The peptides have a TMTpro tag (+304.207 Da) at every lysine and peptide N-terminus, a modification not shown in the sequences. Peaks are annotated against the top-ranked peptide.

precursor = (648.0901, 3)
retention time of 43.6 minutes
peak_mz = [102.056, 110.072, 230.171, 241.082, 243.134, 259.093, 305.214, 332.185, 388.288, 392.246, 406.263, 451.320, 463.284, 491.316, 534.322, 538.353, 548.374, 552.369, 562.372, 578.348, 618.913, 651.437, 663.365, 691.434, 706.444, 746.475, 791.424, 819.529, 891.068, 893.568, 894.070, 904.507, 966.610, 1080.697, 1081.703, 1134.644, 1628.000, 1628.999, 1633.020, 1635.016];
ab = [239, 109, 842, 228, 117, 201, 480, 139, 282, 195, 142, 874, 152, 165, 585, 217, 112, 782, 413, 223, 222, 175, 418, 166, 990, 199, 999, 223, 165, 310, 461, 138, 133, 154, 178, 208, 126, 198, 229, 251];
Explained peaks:
- y4, 706.444
- y1, 451.320
- whole tag, 305.214
- b5++, 562.372
- b3, 578.348
- y5, 819.529
- b6++, 618.913
- y2, 538.353
- b9++, 746.475
- b1, 392.246
- b4, 691.434
- b2, 491.316
Leading candidate: SVSIKIPASK
Confidence: almost certain
Modifications: only the fixed ones
Calculated mass: 1941.2444 Da
Explained intensity: 35%
Protein match: Complement C3 (C3, P01027)
Location: 86-95
Neutral mass: 1941.248 Da
Stretches of unproven order: P7-A8

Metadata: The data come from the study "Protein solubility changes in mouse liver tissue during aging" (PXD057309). Material from Mus musculus was analysed. Recorded for this sample: run type: fraction series; material: liver; fraction: 15. The protease here was trypsin. Measured on Orbitrap Exploris 480 (HCD).